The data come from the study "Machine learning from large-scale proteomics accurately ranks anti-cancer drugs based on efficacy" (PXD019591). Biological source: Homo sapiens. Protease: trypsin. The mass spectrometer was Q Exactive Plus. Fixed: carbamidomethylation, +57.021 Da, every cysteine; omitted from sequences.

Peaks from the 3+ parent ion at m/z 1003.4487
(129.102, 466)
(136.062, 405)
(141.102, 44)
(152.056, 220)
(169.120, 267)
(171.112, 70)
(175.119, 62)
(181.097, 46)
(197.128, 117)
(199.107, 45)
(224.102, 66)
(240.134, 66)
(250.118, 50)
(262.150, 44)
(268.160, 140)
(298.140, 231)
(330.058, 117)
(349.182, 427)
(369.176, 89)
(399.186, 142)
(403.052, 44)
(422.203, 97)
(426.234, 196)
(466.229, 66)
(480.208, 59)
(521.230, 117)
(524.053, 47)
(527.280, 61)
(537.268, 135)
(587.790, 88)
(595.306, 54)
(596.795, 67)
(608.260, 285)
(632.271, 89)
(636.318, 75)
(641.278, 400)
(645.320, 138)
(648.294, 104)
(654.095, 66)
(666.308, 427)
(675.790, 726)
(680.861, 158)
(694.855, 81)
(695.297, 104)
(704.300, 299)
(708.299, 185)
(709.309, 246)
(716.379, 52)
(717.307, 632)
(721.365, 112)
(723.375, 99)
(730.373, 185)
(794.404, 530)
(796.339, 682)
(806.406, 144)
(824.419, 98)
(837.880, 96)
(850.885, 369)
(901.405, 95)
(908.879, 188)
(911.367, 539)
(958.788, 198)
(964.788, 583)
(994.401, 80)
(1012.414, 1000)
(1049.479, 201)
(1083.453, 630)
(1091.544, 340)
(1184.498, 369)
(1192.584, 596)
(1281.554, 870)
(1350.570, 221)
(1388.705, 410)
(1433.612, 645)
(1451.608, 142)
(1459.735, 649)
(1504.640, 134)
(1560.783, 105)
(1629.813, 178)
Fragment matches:
175.119,y(1) +R
262.150,y(2) +S
349.182,y(3) +S
521.230,y(5) +GD
608.260,y(6) +S
709.309,y(7) +T
796.339,y(8) +S
911.367,y(9) +D
1012.414,y(10) +T
1083.453,y(11) +A
1184.498,y(12) +T
1281.554,y(13) +P
641.278,y(13)^2
908.879,y(18)^2
369.176,b(3) +[Gln->pyro-Glu]-QEK
466.229,b(4) +P
537.268,b(5) +A
666.308,b(6) +E
794.404,b(7) +K
1091.544,b(10) +PAE
1192.584,b(11) +T
596.795,b(11)^2
645.320,b(12)^2 +P
1388.705,b(13) +V
694.855,b(13)^2
1459.735,b(14) +A
730.373,b(14)^2
1560.783,b(15) +T
1049.479,b(20)^2
994.401,y(10)-H2O
632.271,y(13)-H2O^2
1350.570,y(14)-H3PO4
675.790,y(14)-H3PO4^2
1451.608,y(15)-H3PO4
648.294,b(6)-H2O
587.790,b(11)-H2O^2
636.318,b(12)-H2O^2
721.365,b(14)-H2O^2
1629.813,b(16)-H3PO4
171.112,int(VA)
181.097,int(TP-H2O)
197.128,int(PV)
199.107,int(TP)
298.140,int(PAE)
399.186,int(PAET)
426.234,int(EKPA)
595.306,int(PAETPV)
ID: [Gln->pyro-Glu]-QEKPAEKPAETPVATS[Phospho]PTATDSTSGDSSR
Match probability: 0.98
Runners-up: none in contention
Molecular formula: C120H195N34O54P
Calculated mass: 3007.3295 Da
Error: -1.8 ppm
From protein: UV excision repair protein RAD23 homolog B (RAD23B, P54727)
Protein's organism: Homo sapiens
Measured neutral mass: 3007.324 Da
Order not shown by the fragments: Q1-K3, P8-E10, G25-D26